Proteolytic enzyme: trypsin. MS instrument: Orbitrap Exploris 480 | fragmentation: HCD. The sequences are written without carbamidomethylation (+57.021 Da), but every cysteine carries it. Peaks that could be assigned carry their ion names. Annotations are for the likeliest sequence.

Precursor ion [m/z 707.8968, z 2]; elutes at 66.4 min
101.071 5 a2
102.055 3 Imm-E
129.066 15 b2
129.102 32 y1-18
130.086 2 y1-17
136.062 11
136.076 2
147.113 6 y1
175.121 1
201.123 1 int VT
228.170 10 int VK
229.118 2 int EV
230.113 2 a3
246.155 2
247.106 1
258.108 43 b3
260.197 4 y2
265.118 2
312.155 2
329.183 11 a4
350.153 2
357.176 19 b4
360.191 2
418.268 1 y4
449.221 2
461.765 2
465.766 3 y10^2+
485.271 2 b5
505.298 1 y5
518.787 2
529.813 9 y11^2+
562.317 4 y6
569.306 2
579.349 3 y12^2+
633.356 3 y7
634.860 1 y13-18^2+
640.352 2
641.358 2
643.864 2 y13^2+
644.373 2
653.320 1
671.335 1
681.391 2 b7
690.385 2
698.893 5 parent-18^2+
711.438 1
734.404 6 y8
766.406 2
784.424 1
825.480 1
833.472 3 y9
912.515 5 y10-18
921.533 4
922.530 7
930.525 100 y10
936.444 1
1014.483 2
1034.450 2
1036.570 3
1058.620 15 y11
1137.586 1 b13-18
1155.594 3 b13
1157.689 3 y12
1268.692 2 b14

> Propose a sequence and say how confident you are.
GAEVKPVTAGSGTLK (0.99)

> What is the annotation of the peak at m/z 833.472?
The signal at m/z 833.472 is annotated y9: the last 9 residues (VTAGSGTLK), charge 1+.

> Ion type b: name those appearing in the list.
b2, b3, b4, b5, b7, b13 and b14.